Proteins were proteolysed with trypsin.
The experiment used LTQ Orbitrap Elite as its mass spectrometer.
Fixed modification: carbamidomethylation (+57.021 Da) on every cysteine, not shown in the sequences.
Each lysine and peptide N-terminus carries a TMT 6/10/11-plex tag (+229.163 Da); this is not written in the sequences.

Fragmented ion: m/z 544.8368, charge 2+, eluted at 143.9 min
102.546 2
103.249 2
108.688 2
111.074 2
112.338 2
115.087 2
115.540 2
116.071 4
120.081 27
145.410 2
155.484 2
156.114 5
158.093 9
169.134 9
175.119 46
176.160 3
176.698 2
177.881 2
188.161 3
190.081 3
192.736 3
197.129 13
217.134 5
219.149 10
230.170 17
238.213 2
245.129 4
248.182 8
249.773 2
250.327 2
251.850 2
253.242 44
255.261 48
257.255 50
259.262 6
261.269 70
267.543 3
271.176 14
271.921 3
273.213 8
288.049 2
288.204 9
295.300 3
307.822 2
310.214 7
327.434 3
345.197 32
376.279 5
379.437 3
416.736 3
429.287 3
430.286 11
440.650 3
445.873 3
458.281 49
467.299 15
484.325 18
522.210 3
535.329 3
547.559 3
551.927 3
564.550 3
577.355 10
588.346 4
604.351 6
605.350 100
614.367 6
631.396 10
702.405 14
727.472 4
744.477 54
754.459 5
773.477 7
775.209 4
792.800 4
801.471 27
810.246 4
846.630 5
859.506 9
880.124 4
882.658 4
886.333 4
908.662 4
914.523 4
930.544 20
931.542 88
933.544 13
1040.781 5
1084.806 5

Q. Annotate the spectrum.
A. 175.12 [y1 +R] | 288.20 [y2 +L] | 484.33 [y4 +PV] | 631.40 [y5 +F] | 744.48 [y6 +I] | 345.20 [b1 +D] | 458.28 [b2 +I] | 605.35 [b3 +F] | 702.41 [b4 +P] | 801.47 [b5 +V] | 158.09 [y1-NH3] | 271.18 [y2-NH3] | 467.30 [y4-NH3] | 614.37 [y5-NH3] | 430.29 [a2] | 577.36 [a3] | 773.48 [a5] | 169.13 [internal PV-CO] | 197.13 [internal PV] | 217.13 [internal FP-CO] | 245.13 [internal FP] | 310.21 [internal PVL] | 120.08 [imm. F] | 230.17 [whole tag]

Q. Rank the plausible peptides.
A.
1. DIFPVLR [firm]

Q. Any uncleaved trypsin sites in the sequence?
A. There are none.

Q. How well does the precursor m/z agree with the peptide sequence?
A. Error -0.2 ppm vs. calculated m/z 544.8369.

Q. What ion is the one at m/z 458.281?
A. m/z 458.281 is b2: the first 2 residues (DI), charge 1+.